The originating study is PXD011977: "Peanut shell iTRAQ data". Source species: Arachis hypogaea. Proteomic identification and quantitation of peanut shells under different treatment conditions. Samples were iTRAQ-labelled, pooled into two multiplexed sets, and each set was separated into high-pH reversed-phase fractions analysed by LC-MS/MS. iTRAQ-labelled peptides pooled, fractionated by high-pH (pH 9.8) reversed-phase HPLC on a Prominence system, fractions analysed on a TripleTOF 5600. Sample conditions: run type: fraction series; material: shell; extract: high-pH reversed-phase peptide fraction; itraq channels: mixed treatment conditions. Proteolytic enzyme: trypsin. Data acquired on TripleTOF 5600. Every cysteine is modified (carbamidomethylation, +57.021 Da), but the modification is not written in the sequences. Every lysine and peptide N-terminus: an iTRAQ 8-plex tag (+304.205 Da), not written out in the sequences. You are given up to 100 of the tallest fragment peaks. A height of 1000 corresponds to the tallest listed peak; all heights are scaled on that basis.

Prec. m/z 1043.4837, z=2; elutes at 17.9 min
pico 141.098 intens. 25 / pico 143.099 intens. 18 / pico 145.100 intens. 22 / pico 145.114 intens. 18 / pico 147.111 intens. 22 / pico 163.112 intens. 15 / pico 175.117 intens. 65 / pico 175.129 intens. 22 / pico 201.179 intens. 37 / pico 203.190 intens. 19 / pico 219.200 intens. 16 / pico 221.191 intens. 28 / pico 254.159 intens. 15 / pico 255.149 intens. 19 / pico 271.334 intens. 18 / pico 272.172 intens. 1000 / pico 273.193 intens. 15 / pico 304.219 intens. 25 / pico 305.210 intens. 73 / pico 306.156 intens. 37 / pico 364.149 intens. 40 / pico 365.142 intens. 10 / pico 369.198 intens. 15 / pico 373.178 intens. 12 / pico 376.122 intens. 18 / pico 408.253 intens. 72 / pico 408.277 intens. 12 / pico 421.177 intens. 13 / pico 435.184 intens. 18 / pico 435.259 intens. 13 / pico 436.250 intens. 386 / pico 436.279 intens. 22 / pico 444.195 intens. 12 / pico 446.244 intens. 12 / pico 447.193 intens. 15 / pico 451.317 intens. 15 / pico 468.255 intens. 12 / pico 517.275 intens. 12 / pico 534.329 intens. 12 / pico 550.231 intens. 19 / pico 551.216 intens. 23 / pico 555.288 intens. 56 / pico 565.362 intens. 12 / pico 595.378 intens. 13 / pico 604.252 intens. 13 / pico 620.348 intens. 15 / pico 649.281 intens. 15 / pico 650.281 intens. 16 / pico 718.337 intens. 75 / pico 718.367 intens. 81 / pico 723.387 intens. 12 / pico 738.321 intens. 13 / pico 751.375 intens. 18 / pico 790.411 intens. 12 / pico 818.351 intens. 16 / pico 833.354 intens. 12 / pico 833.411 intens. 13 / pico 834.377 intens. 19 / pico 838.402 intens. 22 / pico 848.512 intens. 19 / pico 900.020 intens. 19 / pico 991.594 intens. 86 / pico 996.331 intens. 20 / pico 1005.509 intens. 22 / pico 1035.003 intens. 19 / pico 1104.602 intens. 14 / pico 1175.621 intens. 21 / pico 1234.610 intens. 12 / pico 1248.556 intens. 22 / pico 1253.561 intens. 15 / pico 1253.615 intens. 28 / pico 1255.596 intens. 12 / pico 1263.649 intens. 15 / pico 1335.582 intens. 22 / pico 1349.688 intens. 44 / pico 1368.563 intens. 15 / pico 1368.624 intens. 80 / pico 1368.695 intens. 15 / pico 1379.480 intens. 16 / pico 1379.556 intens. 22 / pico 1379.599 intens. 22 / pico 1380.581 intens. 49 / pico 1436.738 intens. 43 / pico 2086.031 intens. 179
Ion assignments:
m/z 175.117: y1
m/z 254.159: y2-H2O
m/z 255.149: y2-NH3
m/z 272.172: y2
m/z 305.210: whole tag
m/z 408.253: a1
m/z 436.250: b1
m/z 555.288: y5
m/z 620.348: b3
m/z 723.387: a4
m/z 751.375: b4
m/z 838.402: b5
m/z 1248.556: y11
m/z 1253.561: b9
m/z 1335.582: y12
m/z 1368.624: b10
Rank 1: MPSMSSNVDDYPADPR
P(correct): 99%
Mods: only the fixed ones; Calculated monoisotopic mass: 2084.9450 Da; Error: +3.8 ppm; Bonds covered: 9 of 15; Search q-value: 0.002; Residues the ladder does not order: P2-S3, S6-D9, P12-D14